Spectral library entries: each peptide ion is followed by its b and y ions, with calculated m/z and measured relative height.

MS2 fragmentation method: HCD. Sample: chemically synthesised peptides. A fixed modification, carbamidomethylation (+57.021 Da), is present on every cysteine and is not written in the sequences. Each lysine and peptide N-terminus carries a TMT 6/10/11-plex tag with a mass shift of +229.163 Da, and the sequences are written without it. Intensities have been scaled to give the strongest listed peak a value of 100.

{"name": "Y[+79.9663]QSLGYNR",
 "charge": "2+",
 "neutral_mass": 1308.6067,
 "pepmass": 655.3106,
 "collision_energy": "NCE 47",
 "peaks": [[175.119,100,"y1"],[473.200,46,"b1"],[601.258,28,"b2"],[509.247,23,"y4"],[688.290,23,"b3"],[289.162,21,"y2"],[858.396,18,"b5"],[452.225,9,"y3"],[622.331,9,"y5"],[709.363,8,"y6"],[801.375,8,"b4"],[837.421,5,"y7"],[1021.459,1,"b6"]]}

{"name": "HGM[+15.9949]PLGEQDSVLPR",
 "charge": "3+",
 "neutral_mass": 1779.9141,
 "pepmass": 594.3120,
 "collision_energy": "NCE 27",
 "peaks": [[571.286,100,"b3"],[286.147,91,"b3^2+"],[1000.506,56,"y9"],[334.673,43,"b4^2+"],[272.172,36,"y2"],[686.383,36,"y6"],[391.215,29,"b5^2+"],[385.256,25,"y3"],[814.442,25,"y7"],[424.251,22,"b2"],[605.825,22,"y11^2+"],[419.726,20,"b6^2+"],[484.247,20,"b7^2+"],[571.356,19,"y5"],[484.324,13,"y4"],[943.484,11,"y8"],[367.229,9,"b1"],[781.423,9,"b5"],[212.629,8,"b2^2+"],[548.276,8,"b8^2+"],[472.246,6,"y8^2+"],[175.119,5,"y1"],[407.725,5,"y7^2+"],[649.306,5,"b10^2+"],[838.444,5,"b6"],[967.487,5,"b7"],[184.118,3,"b1^2+"],[1113.590,3,"y10"],[1210.643,3,"y11"],[668.339,1,"b4"],[698.840,1,"b11^2+"]]}

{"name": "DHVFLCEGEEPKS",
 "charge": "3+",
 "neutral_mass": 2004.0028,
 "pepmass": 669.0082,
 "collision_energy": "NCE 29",
 "peaks": [[560.361,100,"y3"],[364.700,42,"b4^2+"],[581.324,36,"b3"],[728.393,29,"b4"],[482.256,26,"b2"],[421.242,23,"b5^2+"],[875.467,23,"y6"],[689.403,22,"y4"],[841.477,22,"b5"],[291.166,21,"b3^2+"],[658.811,21,"b9^2+"],[594.289,20,"b8^2+"],[565.779,18,"b7^2+"],[280.684,15,"y3^2+"],[501.257,14,"b6^2+"],[723.332,13,"b10^2+"],[345.197,9,"b1"],[463.308,9,"y2"],[1004.510,9,"y7"],[818.446,7,"y5"],[1164.540,7,"y8"],[1001.508,4,"b6"],[241.632,3,"b2^2+"],[582.774,3,"y8^2+"],[1130.550,3,"b7"],[1187.572,2,"b8"],[1277.625,2,"y9"],[1316.614,2,"b9"],[106.050,1,"y1"],[502.759,1,"y7^2+"],[1445.657,1,"b10"]]}